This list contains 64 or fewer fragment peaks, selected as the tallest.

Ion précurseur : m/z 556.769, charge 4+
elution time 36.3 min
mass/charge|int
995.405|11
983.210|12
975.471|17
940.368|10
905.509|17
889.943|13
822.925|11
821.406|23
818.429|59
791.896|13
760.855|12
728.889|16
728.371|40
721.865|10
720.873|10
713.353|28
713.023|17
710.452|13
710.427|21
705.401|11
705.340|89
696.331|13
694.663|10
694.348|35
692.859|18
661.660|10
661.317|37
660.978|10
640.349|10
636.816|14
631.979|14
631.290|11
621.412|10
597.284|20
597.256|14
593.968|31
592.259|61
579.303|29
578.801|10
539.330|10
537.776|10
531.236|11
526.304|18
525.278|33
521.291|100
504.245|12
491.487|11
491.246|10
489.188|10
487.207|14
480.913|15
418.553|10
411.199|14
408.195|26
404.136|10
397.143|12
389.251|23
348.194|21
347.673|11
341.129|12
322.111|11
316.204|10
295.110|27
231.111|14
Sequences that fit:
#1 SGVSDHWALDDH(cam)HALHLTR [0.35]
#2 SGVSDHWALDDHH(cam)ALHLTR [0.35]
#3 something unlisted [0.30]
The doubt is over which residue is modified.
Peak labels, assuming the first: 389.251 y3; 526.304 y4; 710.427 y6; 521.291 y8++; 578.801 y9++; 692.859 y11++; 728.371 y12++; 821.406 y13++; 889.943 y14++; 631.979 y15+++; 660.978 y16+++; 713.023 y18+++; 592.259 b11++; 713.353 y18+++ 13C

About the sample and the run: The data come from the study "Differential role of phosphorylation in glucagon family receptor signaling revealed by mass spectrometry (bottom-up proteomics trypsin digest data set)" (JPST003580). Sample organism: Homo sapiens. Sample conditions: strain: FreeStyle 293-F; material: cells; treatment: vehicle (DMSO); time: 10 min. The digest was prepared with trypsin.